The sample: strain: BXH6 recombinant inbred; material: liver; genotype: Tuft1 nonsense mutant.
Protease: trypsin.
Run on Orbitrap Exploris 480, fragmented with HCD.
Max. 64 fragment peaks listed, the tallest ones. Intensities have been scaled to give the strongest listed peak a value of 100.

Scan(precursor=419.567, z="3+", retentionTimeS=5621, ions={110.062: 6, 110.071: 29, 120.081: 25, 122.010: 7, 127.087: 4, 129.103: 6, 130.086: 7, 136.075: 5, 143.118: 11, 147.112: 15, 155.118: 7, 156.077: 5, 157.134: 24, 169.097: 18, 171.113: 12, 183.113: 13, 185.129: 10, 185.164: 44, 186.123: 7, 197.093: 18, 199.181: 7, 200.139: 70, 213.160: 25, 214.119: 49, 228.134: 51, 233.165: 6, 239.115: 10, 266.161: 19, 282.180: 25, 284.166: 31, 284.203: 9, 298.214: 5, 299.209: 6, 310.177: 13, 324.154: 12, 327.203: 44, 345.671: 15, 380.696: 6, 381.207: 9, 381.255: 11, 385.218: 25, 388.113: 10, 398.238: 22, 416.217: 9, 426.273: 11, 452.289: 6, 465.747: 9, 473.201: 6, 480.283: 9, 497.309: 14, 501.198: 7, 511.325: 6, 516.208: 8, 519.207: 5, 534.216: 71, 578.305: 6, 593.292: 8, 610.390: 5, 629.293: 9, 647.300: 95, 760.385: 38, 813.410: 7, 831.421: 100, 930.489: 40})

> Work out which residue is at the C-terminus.
K, that is, lysine.

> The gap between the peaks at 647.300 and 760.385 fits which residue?
Spacing 113.085 -> leucine or isoleucine (L/I), residue mass 113.084.

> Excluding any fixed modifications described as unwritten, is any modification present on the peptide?
Yes: methylthio (MMTS) blocking on C8.

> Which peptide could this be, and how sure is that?
VNLVAILC[+45.9877]THK (confidence 0.99)

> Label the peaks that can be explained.
831.421 [y7], 647.300 [y5], 534.216 [y4], 200.139 [internal NL-CO], 228.134 [internal NL], 214.119 [b2], 185.164 [internal LV-CO], 327.203 [b3], 930.489 [y8], 760.385 [y6], 110.071 [immonium H], 213.160 [internal LV], 385.218 [y3], 157.134 [internal AI-CO], 398.238 [internal NLVA], 266.161 [y2-H2O], 197.093 [b2-NH3], 147.112 [y1], 497.309 [b5], 310.177 [b3-NH3], 324.154 [y5^2], 171.113 [internal VA], 426.273 [b4], 143.118 [internal VA-CO], 388.113 [internal C[+45.9877]TH], 239.115 [internal TH], 185.129 [internal AI], 465.747 [y8^2], 629.293 [y5-H2O], 480.283 [b5-NH3], 416.217 [y7^2], 516.208 [y4-H2O], 813.410 [y7-H2O], 130.086 [y1-NH3], 501.198 [internal LC[+45.9877]TH], 186.123 [a2], 129.103 [y1-H2O], 380.696 [y6^2], 299.209 [a3], 298.214 [internal AIL], 610.390 [b6]

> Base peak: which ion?
Peak at m/z 831.421, assigned y7: the last 7 residues (AILCTHK), charge 1+.

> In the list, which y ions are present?
y1, y3, y4, y5, y6, y7 and y8.